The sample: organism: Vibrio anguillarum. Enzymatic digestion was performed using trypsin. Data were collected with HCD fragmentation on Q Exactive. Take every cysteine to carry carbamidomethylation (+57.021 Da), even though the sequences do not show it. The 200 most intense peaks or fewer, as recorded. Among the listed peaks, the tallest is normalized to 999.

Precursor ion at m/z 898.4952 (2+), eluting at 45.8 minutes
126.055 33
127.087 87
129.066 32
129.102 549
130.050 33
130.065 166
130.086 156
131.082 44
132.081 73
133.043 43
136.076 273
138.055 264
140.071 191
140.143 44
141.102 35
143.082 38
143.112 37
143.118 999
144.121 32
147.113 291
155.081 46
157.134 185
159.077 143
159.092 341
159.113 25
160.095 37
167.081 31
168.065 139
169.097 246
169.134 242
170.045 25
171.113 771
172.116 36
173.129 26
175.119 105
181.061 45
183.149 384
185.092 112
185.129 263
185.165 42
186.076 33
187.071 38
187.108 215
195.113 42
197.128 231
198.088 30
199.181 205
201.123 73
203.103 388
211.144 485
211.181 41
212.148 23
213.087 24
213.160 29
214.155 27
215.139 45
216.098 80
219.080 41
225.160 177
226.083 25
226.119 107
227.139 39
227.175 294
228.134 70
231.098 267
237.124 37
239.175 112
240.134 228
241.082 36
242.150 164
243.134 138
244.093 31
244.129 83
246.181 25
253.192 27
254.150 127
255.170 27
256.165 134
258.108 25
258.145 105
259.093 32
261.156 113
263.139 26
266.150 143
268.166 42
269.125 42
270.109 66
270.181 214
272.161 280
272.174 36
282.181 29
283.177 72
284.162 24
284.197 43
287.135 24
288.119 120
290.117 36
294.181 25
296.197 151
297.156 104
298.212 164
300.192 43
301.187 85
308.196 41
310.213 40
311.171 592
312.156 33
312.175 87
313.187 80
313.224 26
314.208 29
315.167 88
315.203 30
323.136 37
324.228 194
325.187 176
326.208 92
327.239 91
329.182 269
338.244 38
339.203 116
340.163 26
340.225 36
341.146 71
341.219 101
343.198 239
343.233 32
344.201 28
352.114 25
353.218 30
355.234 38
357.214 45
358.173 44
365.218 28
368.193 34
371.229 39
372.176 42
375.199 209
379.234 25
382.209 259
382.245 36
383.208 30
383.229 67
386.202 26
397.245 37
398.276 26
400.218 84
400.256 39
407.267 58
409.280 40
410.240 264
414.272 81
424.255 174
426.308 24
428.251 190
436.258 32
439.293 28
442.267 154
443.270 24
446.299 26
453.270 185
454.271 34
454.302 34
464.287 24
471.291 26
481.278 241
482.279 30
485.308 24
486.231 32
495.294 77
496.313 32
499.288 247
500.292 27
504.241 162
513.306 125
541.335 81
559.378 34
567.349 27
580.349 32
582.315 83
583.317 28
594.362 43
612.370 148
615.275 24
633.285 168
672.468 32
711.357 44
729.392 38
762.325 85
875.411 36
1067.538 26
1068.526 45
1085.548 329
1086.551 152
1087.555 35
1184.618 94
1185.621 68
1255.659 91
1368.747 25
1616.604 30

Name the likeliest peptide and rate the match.
GIVSALAVPLLEEENNK [0.99]

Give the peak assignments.
y1 +K = 147.113; y2 +N = 261.156; y3 +N = 375.199; y4 +E = 504.241; y5 +E = 633.285; y6 +E = 762.325; y7 +L = 875.411; y9 +PL = 1085.548; y10 +V = 1184.618; y11 +A = 1255.659; y12 +L = 1368.747; b2 +GI = 171.113; b3 +V = 270.181; b4 +S = 357.214; b5 +A = 428.251; b6 +L = 541.335; b7 +A = 612.370; y1-H2O = 129.102; y1-NH3 = 130.086; y2-NH3 = 244.129; y3-NH3 = 358.173; y4-H2O = 486.231; y5-H2O = 615.275; y9-H2O = 1067.538; y9-NH3 = 1068.526; b4-H2O = 339.203; b5-H2O = 410.240; b7-H2O = 594.362; a2 = 143.118; a5 = 400.256; int VSA-H2O = 240.134; int SAL-H2O = 254.150; int ALA = 256.165; int VSA = 258.145; int AVP = 268.166; int SAL = 272.161; int IVS-H2O = 282.181; int LAV = 284.197; int IVS = 300.192; int VPL = 310.213; int PLL = 324.228; int SALA = 343.198; int ALAV = 355.234; int IVSA = 371.229; int LEE = 372.176; int PLLE = 453.270; int PLLEE = 582.315; int PLLEEE = 711.357; a2 M+1 = 144.121; b2 M+1 = 172.116; int SALA M+1 = 344.201; int PLLE M+1 = 454.271; int PLLEE M+1 = 583.317; y9 M+1 = 1086.551; y9 M+2 = 1087.555; y10 M+1 = 1185.621

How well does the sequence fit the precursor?
The calculated m/z equals 898.4936; accordingly, the error equals +1.7 ppm.

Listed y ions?
y1, y2, y3, y4, y5, y6, y7, y9, y10, y11 and y12.

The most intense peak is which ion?
The ion a2 accounts for m/z 143.118: the first 2 residues (GI), charge 1+, minus CO.

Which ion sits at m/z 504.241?
m/z 504.241 is labelled y4, which refers to the last 4 residues (ENNK), charge 1+.